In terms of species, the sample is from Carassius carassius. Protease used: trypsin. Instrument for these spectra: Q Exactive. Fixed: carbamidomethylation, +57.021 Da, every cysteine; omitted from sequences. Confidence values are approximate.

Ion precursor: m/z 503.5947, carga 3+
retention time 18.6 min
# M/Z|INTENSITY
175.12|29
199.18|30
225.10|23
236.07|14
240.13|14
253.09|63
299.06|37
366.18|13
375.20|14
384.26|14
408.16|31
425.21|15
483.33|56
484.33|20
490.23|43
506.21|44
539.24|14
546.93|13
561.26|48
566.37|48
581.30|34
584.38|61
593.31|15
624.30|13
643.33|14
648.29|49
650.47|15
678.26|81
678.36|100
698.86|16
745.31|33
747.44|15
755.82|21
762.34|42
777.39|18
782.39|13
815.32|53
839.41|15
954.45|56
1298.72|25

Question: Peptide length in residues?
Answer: 14 amino acid residues.

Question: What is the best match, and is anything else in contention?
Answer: KLAAVTYNSADNNK (0.99)

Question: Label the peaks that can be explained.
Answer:
375.20  y3
490.23  y4
561.26  y5
648.29  y6
762.34  y7
384.26  b4
483.33  b5
584.38  b6
747.44  b7
745.31  y7-NH3
566.37  b6-H2O
Probably co-isolated: DHIHISHNMLHGDGCNR/4 at m/z 503.98, with y1 175.12, b2 253.09, b3 366.18, y4 506.21, y6 678.26, y7 815.32, b8 954.45